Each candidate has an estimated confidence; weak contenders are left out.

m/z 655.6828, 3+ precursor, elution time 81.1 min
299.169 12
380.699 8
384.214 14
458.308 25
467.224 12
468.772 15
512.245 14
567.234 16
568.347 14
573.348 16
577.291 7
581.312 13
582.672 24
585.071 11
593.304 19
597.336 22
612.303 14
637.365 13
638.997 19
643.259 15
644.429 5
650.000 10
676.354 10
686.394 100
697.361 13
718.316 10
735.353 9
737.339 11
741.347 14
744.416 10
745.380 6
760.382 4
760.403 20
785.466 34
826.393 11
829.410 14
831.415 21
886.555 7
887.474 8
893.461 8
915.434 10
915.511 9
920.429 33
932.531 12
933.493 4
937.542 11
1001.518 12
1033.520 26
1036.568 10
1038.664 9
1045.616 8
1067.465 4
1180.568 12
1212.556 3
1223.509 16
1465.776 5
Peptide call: AIGQNLYC[Carbamidomethyl]IFVNNGLLR [0.90]
Elemental formula: C88H141N25O24S | Theoretical neutral mass: 1964.0302 Da | Explained intensity: 43% | Bond coverage: 7 of 16 | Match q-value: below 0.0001 | Protein match: GMP synthase [glutamine-hydrolyzing] (guaA, A5FHB4) | Protein's organism: Flavobacterium johnsoniae | Observed mass: 1964.027 Da
Peak labels: 686.394 y6 | 785.466 y7 | 920.429 b8 | 1033.520 b9 | 458.308 y4 | 597.336 b6 | 760.403 b7 | 467.224 b5-NH3 | 1180.568 b10 | 932.531 y8 | 299.169 internal IGQ | 650.000 precursor-NH3 3+ | 676.354 y11-NH3 2+ | 915.511 y8-NH3 | 1045.616 y9

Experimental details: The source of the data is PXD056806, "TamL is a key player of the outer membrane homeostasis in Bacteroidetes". Sample: Flavobacterium johnsoniae. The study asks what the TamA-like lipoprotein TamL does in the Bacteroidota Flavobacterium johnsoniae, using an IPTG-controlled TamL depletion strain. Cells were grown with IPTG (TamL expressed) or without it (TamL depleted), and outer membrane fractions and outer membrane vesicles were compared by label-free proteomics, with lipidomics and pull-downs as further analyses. Conditions of this sample: medium: CYE medium. Enzymatic digestion was performed using trypsin. The data come from timsTOF Pro.